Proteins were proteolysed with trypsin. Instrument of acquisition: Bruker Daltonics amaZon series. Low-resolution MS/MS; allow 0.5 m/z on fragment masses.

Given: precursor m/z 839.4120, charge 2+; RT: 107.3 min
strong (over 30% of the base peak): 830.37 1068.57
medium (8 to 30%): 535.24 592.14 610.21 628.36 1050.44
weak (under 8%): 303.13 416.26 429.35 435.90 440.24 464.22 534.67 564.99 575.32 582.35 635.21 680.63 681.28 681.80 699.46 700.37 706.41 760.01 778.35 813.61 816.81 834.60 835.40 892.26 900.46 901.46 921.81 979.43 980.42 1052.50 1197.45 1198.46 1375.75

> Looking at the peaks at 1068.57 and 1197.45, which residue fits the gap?
Spacing 128.88 -> glutamate (E), residue mass 129.04.

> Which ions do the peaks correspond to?
303.13  y3
416.26  y4
464.22  b4-NH3
535.24  y12^2
582.35  a5
592.14  b5-H2O
610.21  b5
628.36  y6
699.46  y7
778.35  b7
830.37  precursor-H2O^2
835.40  b8
900.46  y10
901.46  y10 13C
979.43  b10
1050.44  b11
1068.57  y12
1197.45  y13
1375.75  b14

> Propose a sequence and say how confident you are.
FGLYEPAGGSAPDIAGR
ID confidence: near certain

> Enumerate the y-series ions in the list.
y3, y4, y6, y7, y10, y12 and y13.

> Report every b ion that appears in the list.
b5, b7, b8, b10, b11 and b14.